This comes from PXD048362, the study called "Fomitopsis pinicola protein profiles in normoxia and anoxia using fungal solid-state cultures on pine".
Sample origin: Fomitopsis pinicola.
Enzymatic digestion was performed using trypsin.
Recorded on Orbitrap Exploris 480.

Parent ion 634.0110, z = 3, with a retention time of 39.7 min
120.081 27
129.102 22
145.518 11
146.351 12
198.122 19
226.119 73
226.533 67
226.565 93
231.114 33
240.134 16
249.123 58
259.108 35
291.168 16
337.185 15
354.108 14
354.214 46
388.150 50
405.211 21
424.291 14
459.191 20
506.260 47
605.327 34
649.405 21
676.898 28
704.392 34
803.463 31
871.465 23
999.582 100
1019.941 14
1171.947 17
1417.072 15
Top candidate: EFEAAPQKPVVVVTGGSGK
ID confidence: fairly confident, 90%
Theoretical neutral mass: 1899.0102 Da
Error: +0.5 ppm
Bond coverage: 8 of 18
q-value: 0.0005
Observed mass: 1899.011 Da
Specificity: one end was not made by the enzyme
Matched peaks: y3 (291.168), y5 (405.211), y6 (506.260), y7 (605.327), y8 (704.392), y9 (803.463), y11 (999.582), y14(2+) (676.898), y1-H2O (129.102), b2-H2O (259.108), b3-H2O (388.150), b4-H2O (459.191), a2 (249.123), int. PQ-CO (198.122), int. PQ (226.119), int. AAP (240.134), int. PQK (354.214), int. KPVV (424.291), int. PQKPVV (649.405), imm(F) (120.081)